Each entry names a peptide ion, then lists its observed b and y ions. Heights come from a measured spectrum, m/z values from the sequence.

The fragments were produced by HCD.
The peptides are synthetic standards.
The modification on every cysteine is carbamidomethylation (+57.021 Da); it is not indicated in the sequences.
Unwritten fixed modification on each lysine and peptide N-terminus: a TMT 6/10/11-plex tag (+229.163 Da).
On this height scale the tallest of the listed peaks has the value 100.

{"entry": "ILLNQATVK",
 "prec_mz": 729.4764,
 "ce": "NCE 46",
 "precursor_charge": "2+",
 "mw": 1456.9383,
 "productMz": [343.254,376.276,456.338,475.344,569.422,576.392,647.429,683.465,775.488,811.524,882.561,889.530,983.609,1002.615,1115.699],
 "relInt": [100,42,67,17,23,13,9,19,3,12,5,3,2,3,2],
 "assignment": ["b(1)","y(1)","b(2)","y(2)","b(3)","y(3)","y(4)","b(4)","y(5)","b(5)","b(6)","y(6)","b(7)","y(7)","y(8)"]}

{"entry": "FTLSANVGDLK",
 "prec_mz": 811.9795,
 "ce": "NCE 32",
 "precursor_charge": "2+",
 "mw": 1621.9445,
 "productMz": [376.276,377.239,478.286,489.360,591.370,604.387,661.408,678.402,749.440,760.477,863.482,874.520,945.557,962.551,1019.572,1032.589,1134.599,1145.673,1246.720,1247.683],
 "relInt": [34,37,35,100,28,8,37,25,17,13,26,18,15,17,4,25,41,10,17,12],
 "assignment": ["y(1)","b(1)","b(2)","y(2)","b(3)","y(3)","y(4)","b(4)","b(5)","y(5)","b(6)","y(6)","y(7)","b(7)","b(8)","y(8)","b(9)","y(9)","y(10)","b(10)"]}

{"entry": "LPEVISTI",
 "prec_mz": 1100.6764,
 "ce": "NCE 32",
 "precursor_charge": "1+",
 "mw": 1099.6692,
 "productMz": [233.150,343.254,440.307,569.350,668.418,758.429,781.502,868.534,969.582],
 "relInt": [2,100,4,57,77,18,44,22,15],
 "assignment": ["y(2)","b(1)","b(2)","b(3)","b(4)","y(7)","b(5)","b(6)","b(7)"]}